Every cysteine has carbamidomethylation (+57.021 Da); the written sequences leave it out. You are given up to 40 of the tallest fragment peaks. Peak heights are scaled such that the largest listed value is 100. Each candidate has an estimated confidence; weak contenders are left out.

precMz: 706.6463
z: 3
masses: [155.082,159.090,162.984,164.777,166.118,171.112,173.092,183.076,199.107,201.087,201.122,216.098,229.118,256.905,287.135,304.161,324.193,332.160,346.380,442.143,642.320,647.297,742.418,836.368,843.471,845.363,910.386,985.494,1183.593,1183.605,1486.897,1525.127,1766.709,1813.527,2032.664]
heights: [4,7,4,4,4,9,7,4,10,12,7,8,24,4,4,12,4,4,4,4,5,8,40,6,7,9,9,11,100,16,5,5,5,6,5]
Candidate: EAVEEDDDADWTPVNREK
Match probability: 0.60
Could also be: -
Precursor neutral mass: 2116.917 Da
What each peak is:
| m/z | ion |
|---|---|
| 159.090 | imm(W) |
| 173.092 | a2 |
| 183.076 | b2-H2O |
| 201.087 | b2 |
| 742.418 | y6 |
| 836.368 | y14-H2O^2 |
| 843.471 | y7 |
| 845.363 | y14^2 |

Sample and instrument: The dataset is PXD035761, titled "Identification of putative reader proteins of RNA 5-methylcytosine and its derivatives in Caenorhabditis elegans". Sample organism: Caenorhabditis elegans. Conditions of this sample: material: whole worm lysate, RNA bait pulldown; time: gravid adult; medium: NGM plates with E. coli HB101. The sample was digested using trypsin. Spectrometer: Q Exactive. Fragments with a clear isotope pattern were recalculated as singly charged ions.